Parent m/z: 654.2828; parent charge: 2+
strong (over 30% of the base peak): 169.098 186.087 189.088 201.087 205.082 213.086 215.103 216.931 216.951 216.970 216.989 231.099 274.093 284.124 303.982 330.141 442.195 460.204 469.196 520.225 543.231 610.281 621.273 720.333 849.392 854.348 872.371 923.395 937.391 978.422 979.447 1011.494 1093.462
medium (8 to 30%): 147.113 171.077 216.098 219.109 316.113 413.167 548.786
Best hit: SGGQEEVTEEDK [0.99]
Modifications: none | Elemental formula: C51H82N14O26 | Share of listed intensity explained: 18% | Bond coverage: 5 of 11 | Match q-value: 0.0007 | Source protein: Nesprin-2 (SYNE2, F1MF78) | Residues: 1422-1433 | Protein's organism: Bos taurus | Measured neutral mass: 1306.551 Da | Order not fixed by the main ion series: S1-Q4, E6-V7, E9-D11
Marked peaks: 147.11 [y(1)], 520.23 [y(4)], 621.27 [y(5)], 849.39 [y(7)], 978.42 [y(8)], 330.14 [b(4)]

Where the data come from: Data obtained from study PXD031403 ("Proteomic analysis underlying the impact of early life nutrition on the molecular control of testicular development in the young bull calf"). The sample originates from Bos taurus. For digestion, trypsin was used. The spectra come from Q Exactive, and fragmentation was by HCD.